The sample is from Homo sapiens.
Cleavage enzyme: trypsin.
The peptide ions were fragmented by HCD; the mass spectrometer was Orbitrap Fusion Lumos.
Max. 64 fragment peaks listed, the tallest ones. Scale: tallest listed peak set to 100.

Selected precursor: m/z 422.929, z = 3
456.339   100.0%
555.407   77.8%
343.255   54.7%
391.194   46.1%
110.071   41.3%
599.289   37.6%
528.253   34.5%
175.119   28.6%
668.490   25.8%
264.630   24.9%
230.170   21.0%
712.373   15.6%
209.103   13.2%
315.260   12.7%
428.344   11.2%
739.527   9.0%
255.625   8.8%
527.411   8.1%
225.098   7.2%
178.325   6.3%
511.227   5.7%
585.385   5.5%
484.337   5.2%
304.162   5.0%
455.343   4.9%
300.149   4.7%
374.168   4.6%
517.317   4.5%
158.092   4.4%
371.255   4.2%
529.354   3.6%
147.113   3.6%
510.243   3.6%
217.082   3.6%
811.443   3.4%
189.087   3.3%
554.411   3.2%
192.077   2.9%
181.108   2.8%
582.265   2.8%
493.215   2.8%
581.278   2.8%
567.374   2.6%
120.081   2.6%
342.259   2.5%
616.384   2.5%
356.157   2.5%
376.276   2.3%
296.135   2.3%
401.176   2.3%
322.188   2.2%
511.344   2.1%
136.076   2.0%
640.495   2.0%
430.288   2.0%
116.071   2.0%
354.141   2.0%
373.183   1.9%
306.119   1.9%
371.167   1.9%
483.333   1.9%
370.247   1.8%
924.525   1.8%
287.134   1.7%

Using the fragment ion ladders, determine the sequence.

Precursor (3+) at m/z 422.929: neutral mass 1265.765 Da.

y series | from C-terminus | start H2O + H+ (19.018):
y1 175.119: +156.101 = R
y2 304.162: +129.043 = E
y3 391.194: +87.032 = S
y4 528.253: +137.059 = H
y5 599.289: +71.036 = A
y6 712.373: +113.084 = L/I
y7 811.443: +99.070 = V
y8 924.525: +113.082 = L/I
Last y ion to whole peptide (MH+): 342.25 = L/I with the terminal +229.16

The b-ion series, read from the N-terminus, with a start of 1.007 (one proton):
b1 343.255: +342.248 = L/I with the terminal +229.16
b2 456.339: +113.084 = L/I
b3 555.407: +99.068 = V
b4 668.490: +113.083 = L/I
b5 739.527: +71.037 = A

Peptide matched to the spectrum: (+229.16)-LIVLAHSER, computed mass 1265.766 Da. Caveat: nothing in these steps tells L from I.

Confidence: confident
Fragment annotation: 175.119 = y1; 304.162 = y2; 391.194 = y3; 528.253 = y4; 264.630 = y4²⁺; 599.289 = y5; 300.149 = y5²⁺; 712.373 = y6; 811.443 = y7; 924.525 = y8; 343.255 = b1; 456.339 = b2; 555.407 = b3; 668.490 = b4; 739.527 = b5; 158.092 = y1-NH3; 287.134 = y2-NH3; 373.183 = y3-H2O; 374.168 = y3-NH3; 510.243 = y4-H2O; 511.227 = y4-NH3; 255.625 = y4-H2O²⁺; 581.278 = y5-H2O; 582.265 = y5-NH3; 315.260 = a1; 428.344 = a2; 527.411 = a3; 640.495 = a4; 181.108 = int AH-CO; 189.087 = int SE-CO; 209.103 = int AH; 217.082 = int SE; 225.098 = int HS; 296.135 = int AHS; 322.188 = int LAH; 354.141 = int HSE; 110.071 = imm. H; 230.170 = cleaved tag